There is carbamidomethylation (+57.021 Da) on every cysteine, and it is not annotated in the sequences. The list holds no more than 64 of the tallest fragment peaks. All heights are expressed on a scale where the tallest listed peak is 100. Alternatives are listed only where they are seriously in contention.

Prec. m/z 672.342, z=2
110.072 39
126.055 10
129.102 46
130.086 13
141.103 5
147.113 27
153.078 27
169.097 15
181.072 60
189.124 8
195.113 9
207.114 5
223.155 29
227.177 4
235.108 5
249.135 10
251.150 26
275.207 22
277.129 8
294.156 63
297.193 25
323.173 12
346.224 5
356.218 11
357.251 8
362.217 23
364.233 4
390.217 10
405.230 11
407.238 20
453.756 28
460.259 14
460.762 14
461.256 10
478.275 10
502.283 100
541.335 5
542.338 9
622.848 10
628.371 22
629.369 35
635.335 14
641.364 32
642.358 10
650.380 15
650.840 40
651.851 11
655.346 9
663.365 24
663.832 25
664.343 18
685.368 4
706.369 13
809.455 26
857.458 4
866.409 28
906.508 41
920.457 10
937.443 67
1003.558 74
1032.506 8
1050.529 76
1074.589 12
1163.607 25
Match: [Carbamyl]-HILACASASDKK, 0.99
Bond coverage: 8 of 11 | Species: Homo sapiens | Residues the ladder does not order: S7-D10
Peak annotations:
110.072 39 imm H
126.055 10 unknown
129.102 46 y1-H2O
130.086 13 y1-NH3
141.103 5 unknown
147.113 27 y1
153.078 27 a1
169.097 15 unknown
181.072 60 b1
189.124 8 unknown
195.113 9 unknown
207.114 5 unknown
223.155 29 unknown
227.177 4 unknown
235.108 5 unknown
249.135 10 unknown
251.150 26 unknown
275.207 22 y2
277.129 8 unknown
294.156 63 b2
297.193 25 unknown
323.173 12 unknown
346.224 5 unknown
356.218 11 unknown
357.251 8 unknown
362.217 23 unknown
364.233 4 unknown
390.217 10 unknown
405.230 11 unknown
407.238 20 b3
453.756 28 unknown
460.259 14 b4-H2O
460.762 14 unknown
461.256 10 unknown
478.275 10 b4
502.283 100 unknown
541.335 5 unknown
542.338 9 unknown
622.848 10 unknown
628.371 22 unknown
629.369 35 unknown
635.335 14 y6
641.364 32 unknown
642.358 10 unknown
650.380 15 unknown
650.840 40 unknown
651.851 11 unknown
655.346 9 unknown
663.365 24 unknown
663.832 25 precursor-NH3 2+
664.343 18 unknown
685.368 4 unknown
706.369 13 y7
809.455 26 unknown
857.458 4 unknown
866.409 28 y8
906.508 41 unknown
920.457 10 unknown
937.443 67 y9
1003.558 74 unknown
1032.506 8 y10-H2O
1050.529 76 y10
1074.589 12 unknown
1163.607 25 y11

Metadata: The sample under study is from Homo sapiens. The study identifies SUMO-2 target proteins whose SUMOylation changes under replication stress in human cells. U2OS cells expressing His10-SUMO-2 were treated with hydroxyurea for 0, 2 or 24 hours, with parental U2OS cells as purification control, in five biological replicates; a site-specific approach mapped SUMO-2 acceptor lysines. The sample: strain: U2OS; treatment: untreated; time: 0 h; extract: His10-SUMO-2 conjugate purification (denaturing). Protease: trypsin. The fragmentation method was HCD.